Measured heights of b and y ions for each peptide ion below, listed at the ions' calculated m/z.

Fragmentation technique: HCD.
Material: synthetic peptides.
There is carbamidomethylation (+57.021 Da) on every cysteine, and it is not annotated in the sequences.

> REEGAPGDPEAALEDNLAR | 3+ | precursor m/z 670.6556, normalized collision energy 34
175.119 39 y1
246.156 6 y2
359.240 2 y3
406.680 3 b8++
415.194 3 b3
455.207 7 b9++
472.215 2 b4
473.283 20 y4
519.728 6 b10++
543.252 41 b5
555.247 5 b11++
588.310 26 y5
599.807 5 y11++
697.326 7 b7
717.353 47 y6
812.353 100 b8
830.437 35 y7
901.474 30 y8
972.511 28 y9
1038.449 9 b10
1101.553 6 y10
1109.486 3 b11
1180.523 9 b12
1198.606 6 y11

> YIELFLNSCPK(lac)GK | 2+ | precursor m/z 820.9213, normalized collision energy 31
147.113 15 y1
204.134 23 y2
277.155 77 b2
374.687 1 y6++
404.250 7 y3
406.197 64 b3
488.250 1 y8++
501.303 100 y4
519.281 16 b4
561.784 3 y9++
666.350 7 b5
779.434 3 b6
980.509 2 b8
1122.561 1 y9
1140.539 1 b9
1235.645 1 y10
1237.592 1 b10

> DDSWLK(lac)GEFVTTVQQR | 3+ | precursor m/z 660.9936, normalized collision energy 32
175.119 23 y1
216.122 2 y3++
231.061 17 b2
265.656 2 y4++
303.178 13 y2
316.180 2 y5++
318.093 10 b3
366.704 3 y6++
431.236 34 y3
437.701 1 b7++
502.222 2 b8++
504.173 10 b4
530.305 38 y4
582.804 1 y10++
617.257 9 b5
625.290 1 b10++
631.352 41 y5
682.862 1 y11++
732.400 100 y6
739.404 1 y12++
817.373 7 b6
831.468 24 y7
874.394 5 b7
978.537 10 y8
1003.437 5 b8
1107.579 1 y9
1150.505 3 b9
1164.601 9 y10
1249.573 1 b10
1350.621 1 b11
1364.717 1 y11

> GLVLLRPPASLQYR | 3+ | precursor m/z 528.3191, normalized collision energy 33
171.113 19 b2
175.119 9 y1
270.181 10 b3
338.182 2 y2
417.727 1 y7++
466.253 10 y8++
544.304 11 y9++
579.325 2 y4
600.846 57 y10++
652.450 2 b6
657.388 100 y11++
666.357 3 y5
706.922 71 y12++
737.394 2 y6
834.447 6 y7
931.500 32 y8

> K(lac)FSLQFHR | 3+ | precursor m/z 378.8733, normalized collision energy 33
156.593 3 y2++
175.119 100 y1
230.127 4 y3++
312.178 21 y2
348.192 19 b2
435.224 24 b3
459.246 33 y3
587.305 28 y4
700.389 6 y5
787.421 13 y6

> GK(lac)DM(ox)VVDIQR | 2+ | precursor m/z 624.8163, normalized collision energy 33
175.119 29 y1
258.145 58 b2
303.178 24 y2
365.216 2 y6++
373.172 43 b3
416.262 54 y3
496.247 1 y8++
520.207 12 b4
531.289 73 y4
596.306 3 y9++
619.276 7 b5
630.357 100 y5
718.344 2 b6
729.425 60 y6
876.461 30 y7
991.488 83 y8

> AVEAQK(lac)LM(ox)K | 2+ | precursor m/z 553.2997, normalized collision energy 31
147.113 41 y1
171.113 100 b2
294.148 45 y2
300.155 28 b3
368.207 6 y5++
371.193 2 b4
403.726 7 y6++
407.232 25 y3
480.247 2 b8++
499.251 3 b5
517.781 3 y8++
607.348 17 y4
699.367 1 b6
735.407 14 y5
806.444 37 y6
935.487 58 y7
1034.555 3 y8

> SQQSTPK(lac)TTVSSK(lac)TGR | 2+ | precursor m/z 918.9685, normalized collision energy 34
175.119 16 y1
216.098 24 b2
333.188 3 y3
344.156 9 b3
431.188 3 b4
620.336 5 y5
653.354 10 y11++
707.368 16 y6
806.437 6 y7
907.484 9 y8
1008.532 19 y9
1208.648 5 y10
1305.701 100 y11
1406.749 9 y12
1493.781 16 y13
1621.839 4 y14

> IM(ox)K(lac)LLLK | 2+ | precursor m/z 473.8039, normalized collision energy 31
147.113 67 y1
260.197 37 y2
261.127 28 b2
343.744 9 y5++
373.281 22 y3
417.262 8 y6++
461.243 47 b3
486.365 16 y4
574.327 39 b4
686.481 100 y5
687.411 14 b5
833.516 75 y6

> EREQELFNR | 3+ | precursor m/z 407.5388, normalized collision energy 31
143.579 1 b2++
175.119 19 y1
218.619 6 y3++
272.130 12 b4++
275.161 1 y4++
289.162 29 y2
336.651 2 b5++
436.230 100 y3
543.252 15 b4
546.283 1 y8++
549.314 30 y4
672.295 37 b5
678.357 6 y5
785.379 4 b6
935.458 1 y7

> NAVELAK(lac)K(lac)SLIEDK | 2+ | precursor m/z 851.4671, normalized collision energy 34
147.113 1 y1
186.087 100 b2
285.156 81 b3
414.198 38 b4
527.282 7 b5
598.320 10 b6
1288.736 33 y10
1417.778 31 y11
1516.847 2 y12
1587.884 1 y13

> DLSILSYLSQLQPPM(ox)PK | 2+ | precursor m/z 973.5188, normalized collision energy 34
147.113 11 y1
229.118 19 b2
244.166 17 y2
316.150 16 b3
429.234 9 b4
488.254 10 y4
585.307 100 y5
954.508 6 y8
1041.540 16 y9
1154.624 7 y10
1317.687 6 y11

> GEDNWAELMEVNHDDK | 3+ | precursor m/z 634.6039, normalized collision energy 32
147.113 100 y1
187.071 43 b2
189.087 9 y3++
262.140 40 y2
302.098 15 b3
377.167 18 y3
494.214 29 y8++
514.226 25 y4
550.756 12 y9++
602.221 4 b5
628.269 16 y5
650.796 16 y11++
673.258 3 b6
727.337 27 y6
743.835 2 y12++
856.380 24 y7
987.420 43 y8
1100.504 13 y9
1229.547 7 y10
1300.584 1 y11